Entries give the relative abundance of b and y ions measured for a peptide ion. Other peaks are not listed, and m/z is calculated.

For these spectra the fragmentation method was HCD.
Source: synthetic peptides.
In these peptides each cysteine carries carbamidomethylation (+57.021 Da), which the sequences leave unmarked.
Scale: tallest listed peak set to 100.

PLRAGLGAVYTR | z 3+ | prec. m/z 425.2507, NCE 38
#1 175.119;43 = y1
#2 184.126;4 = b3^2
#3 211.144;3 = b2
#4 248.156;5 = b5^2
#5 276.167;28 = y2
#6 304.698;2 = b6^2
#7 333.208;2 = b7^2
#8 367.245;10 = b3
#9 438.282;2 = b4
#10 439.230;100 = y3
#11 495.304;34 = b5
#12 532.304;6 = y10^2
#13 538.298;41 = y4
#14 588.846;23 = y11^2
#15 608.388;6 = b6
#16 609.336;13 = y5
#17 665.409;49 = b7
#18 666.357;24 = y6
#19 736.446;22 = b8
#20 779.441;1 = y7
#21 835.515;2 = b9
#22 836.462;3 = y8
#23 907.500;6 = y9

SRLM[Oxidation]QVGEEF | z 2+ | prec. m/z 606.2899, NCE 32
#1 166.086;90 = y1
#2 244.140;6 = b2
#3 295.129;12 = y2
#4 316.663;10 = b5^2
#5 357.224;4 = b3
#6 366.197;6 = b6^2
#7 394.708;3 = b7^2
#8 459.229;3 = b8^2
#9 481.193;3 = y4
#10 504.260;29 = b4
#11 632.318;47 = b5
#12 731.387;76 = b6
#13 788.408;36 = b7
#14 917.451;100 = b8
#15 1046.494;49 = b9

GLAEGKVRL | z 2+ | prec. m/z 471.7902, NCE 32
#1 132.102;1 = y1
#2 171.113;51 = b2
#3 242.150;22 = b3
#4 286.698;13 = y5^2
#5 288.203;6 = y2
#6 351.219;9 = y6^2
#7 371.193;2 = b4
#8 386.737;50 = y7^2
#9 387.271;6 = y3
#10 406.243;4 = b8^2
#11 443.279;9 = y8^2
#12 515.366;8 = y4
#13 572.388;82 = y5
#14 701.430;60 = y6
#15 772.468;100 = y7

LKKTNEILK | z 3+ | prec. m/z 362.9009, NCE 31
#1 147.113;100 = y1
#2 242.186;11 = b2
#3 260.197;46 = y2
#4 373.281;11 = y3
#5 423.258;10 = y7^2
#6 487.306;21 = y8^2
#7 502.324;5 = y4
#8 616.366;5 = y5
#9 714.414;30 = b6
#10 717.414;41 = y6
#11 827.499;10 = b7
#12 845.509;25 = y7

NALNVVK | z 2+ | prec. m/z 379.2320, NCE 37
#1 147.113;90 = y1
#2 186.087;23 = b2
#3 246.181;100 = y2
#4 299.171;46 = b3
#5 345.250;25 = y3
#6 413.214;10 = b4
#7 459.293;57 = y4
#8 572.377;18 = y5
#9 643.414;5 = y6